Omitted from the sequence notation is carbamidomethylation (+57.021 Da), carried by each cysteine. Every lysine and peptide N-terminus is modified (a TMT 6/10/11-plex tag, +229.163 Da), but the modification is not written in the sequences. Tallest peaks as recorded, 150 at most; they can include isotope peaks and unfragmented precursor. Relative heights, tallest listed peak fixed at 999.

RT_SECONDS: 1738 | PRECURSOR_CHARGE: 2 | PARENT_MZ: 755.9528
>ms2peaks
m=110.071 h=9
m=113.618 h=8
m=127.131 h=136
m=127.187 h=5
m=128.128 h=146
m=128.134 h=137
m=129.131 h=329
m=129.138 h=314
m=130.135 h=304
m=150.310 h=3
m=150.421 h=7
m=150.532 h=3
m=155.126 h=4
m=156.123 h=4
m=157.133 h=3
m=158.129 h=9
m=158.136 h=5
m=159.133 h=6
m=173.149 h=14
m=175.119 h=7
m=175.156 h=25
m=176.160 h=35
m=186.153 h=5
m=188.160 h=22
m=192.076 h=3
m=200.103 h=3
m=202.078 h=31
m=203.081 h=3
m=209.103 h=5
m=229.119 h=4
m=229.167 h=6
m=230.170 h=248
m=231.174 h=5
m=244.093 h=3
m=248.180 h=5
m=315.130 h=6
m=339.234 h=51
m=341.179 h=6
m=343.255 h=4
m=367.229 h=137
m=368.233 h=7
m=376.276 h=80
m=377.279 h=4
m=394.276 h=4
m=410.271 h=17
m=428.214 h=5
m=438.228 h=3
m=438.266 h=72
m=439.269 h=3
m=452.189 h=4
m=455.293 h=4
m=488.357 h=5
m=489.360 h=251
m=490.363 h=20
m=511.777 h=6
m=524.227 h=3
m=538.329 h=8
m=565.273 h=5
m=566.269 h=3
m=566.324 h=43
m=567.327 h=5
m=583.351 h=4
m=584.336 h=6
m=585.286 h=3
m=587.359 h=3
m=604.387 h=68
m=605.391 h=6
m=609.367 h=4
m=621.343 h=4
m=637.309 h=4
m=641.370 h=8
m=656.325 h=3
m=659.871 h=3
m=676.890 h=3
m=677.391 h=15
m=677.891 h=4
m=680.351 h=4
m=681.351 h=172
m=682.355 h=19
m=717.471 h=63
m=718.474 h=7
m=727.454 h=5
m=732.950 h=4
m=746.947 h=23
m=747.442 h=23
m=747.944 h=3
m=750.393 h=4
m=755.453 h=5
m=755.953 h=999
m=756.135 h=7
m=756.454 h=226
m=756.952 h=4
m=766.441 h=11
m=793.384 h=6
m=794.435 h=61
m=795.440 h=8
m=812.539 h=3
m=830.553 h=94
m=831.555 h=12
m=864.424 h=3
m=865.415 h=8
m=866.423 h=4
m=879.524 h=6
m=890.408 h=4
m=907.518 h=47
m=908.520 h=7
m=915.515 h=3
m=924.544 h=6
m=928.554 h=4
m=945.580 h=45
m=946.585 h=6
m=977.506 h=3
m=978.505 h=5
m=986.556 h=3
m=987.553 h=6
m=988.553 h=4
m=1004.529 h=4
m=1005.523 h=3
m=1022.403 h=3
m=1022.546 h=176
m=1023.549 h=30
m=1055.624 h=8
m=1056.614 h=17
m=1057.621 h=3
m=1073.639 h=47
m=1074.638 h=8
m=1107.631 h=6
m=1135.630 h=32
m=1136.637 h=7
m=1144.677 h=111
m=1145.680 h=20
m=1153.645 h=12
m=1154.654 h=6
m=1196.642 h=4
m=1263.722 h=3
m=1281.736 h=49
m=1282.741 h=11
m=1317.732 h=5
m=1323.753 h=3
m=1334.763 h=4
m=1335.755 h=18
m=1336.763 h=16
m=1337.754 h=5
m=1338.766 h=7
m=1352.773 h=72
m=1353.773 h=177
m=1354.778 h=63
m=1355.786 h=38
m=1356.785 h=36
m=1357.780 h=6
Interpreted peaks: 110.071 immonium H; 127.131 reporter; 128.128 reporter; 128.134 reporter; 129.131 reporter; 129.138 reporter; 130.135 reporter; 200.103 internal AQ; 229.119 internal DI; 230.170 cleaved tag; 231.174 cleaved tag isotope; 244.093 internal QD; 315.130 internal AQD; 339.234 a1; 341.179 b4++; 367.229 b1; 368.233 b1 isotope; 376.276 y1; 377.279 y1 isotope; 410.271 a2; 428.214 internal AQDI; 438.266 b2; 439.269 b2 isotope; 489.360 y2; 490.363 y2 isotope; 511.777 b7++; 538.329 a3; 566.324 b3; 567.327 b3 isotope; 587.359 y3-NH3; 604.387 y3; 605.391 y3 isotope; 681.351 b4; 682.355 b4 isotope; 717.471 y4; 718.474 y4 isotope; 746.947 precursor-H2O++; 747.442 precursor-NH3++; 747.944 precursor-NH3++ isotope; 755.953 precursor++; 756.454 precursor++ isotope; 756.952 precursor++ 2nd isotope; 766.441 a5; 794.435 b5; 795.440 b5 isotope; 812.539 y5-H2O; 830.553 y5; 831.555 y5 isotope; 879.524 a6; 907.518 b6; 908.520 b6 isotope; 928.554 y6-NH3; 945.580 y6; 946.585 y6 isotope; 1004.529 b7-H2O; 1022.546 b7; 1023.549 b7 isotope; 1055.624 y7-H2O; 1056.614 y7-NH3; 1057.621 y7-NH3 isotope; 1073.639 y7; 1074.638 y7 isotope; 1107.631 a8; 1135.630 b8; 1136.637 b8 isotope; 1144.677 y8; 1145.680 y8 isotope
Best hit: HAQDIIDLK, 99%
Elemental formula: C62[13C]8H117N15[15N]2O19
Monoisotopic mass: 1509.8921 Da
Precursor error: -0.7 ppm
Bonds covered: 8 of 8
Stretches of unproven order: none

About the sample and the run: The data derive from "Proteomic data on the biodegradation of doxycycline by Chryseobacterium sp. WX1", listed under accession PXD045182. Species of origin: Chryseobacterium sp. P567. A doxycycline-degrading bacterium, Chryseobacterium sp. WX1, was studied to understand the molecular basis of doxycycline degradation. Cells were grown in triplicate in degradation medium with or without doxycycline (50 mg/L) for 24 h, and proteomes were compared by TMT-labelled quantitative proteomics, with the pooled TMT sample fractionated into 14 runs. enzyme=trypsin. The mass spectrometer used was Orbitrap Exploris 480, with HCD as the fragmentation method.